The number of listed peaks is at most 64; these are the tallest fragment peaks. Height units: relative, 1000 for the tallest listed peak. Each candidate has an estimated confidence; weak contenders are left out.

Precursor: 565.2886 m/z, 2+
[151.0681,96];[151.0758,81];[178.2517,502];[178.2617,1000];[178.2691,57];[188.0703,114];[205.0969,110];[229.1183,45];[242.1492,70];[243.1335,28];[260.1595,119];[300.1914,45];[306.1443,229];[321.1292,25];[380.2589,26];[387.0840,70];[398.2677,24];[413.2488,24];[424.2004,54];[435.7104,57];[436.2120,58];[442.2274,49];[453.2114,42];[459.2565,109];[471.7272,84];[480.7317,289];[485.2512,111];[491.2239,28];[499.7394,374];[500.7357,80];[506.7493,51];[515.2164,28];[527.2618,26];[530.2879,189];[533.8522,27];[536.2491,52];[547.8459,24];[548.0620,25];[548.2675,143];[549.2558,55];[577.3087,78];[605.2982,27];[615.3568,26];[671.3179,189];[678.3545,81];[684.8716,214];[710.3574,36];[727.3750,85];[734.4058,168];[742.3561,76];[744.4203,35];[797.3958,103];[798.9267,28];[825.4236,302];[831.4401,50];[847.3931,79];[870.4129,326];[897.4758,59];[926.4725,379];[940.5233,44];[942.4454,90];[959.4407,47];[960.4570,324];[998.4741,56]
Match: [Acetyl]-M[Oxidation]DPLRAQQL (0.99)
Modifications: acetylation on the N-terminus and oxidation on M1
Chemical formula: C47H80N14O16S
Calculated monoisotopic mass: 1128.5597 Da
Error: +2.6 ppm
Bond coverage: 7 of 8
Protein match: Mitochondrial import inner membrane translocase subunit Tim10 (TIMM10, P62072)
Residues: 1-9
Measured neutral mass: 1128.563 Da
Order not shown by the fragments: P3-L4
Identified fragments: y(2)-H2O (242.1492), y(2)-NH3 (243.1335), y(2) (260.1595), y(7)^2+ (413.2488), b(7)^2+ (435.7104), b(7)^2+ isotope (436.2120), y(4)-NH3 (442.2274), y(4) (459.2565), b(8)-NH3^2+ (491.2239), b(8)^2+ (499.7394), b(4) (515.2164), y(5) (615.3568), b(5) (671.3179), b(6) (742.3561), b(7) (870.4129), y(8) (940.5233), b(8) (998.4741)
Likely co-fragmented peptide: AVYSRTFTW, 2+, precursor 565.79. Ions: y(1) (205.0969), y(2) (306.1443), y(3) (453.2114), b(5) (577.3087), b(6) (678.3545), y(5) (710.3574), y(6) (797.3958), b(7) (825.4236), b(8) (926.4725), y(7) (960.4570)

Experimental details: Organism of origin: Homo sapiens. Sample details: material: brain tumor tissue; clinical group: medulloblastoma; extract: HLA class I immunoprecipitation (W6/32). The peptides under study were measured in the absence of a protease digestion step. The mass spectrometer used was Orbitrap Fusion Lumos, with CID as the fragmentation method.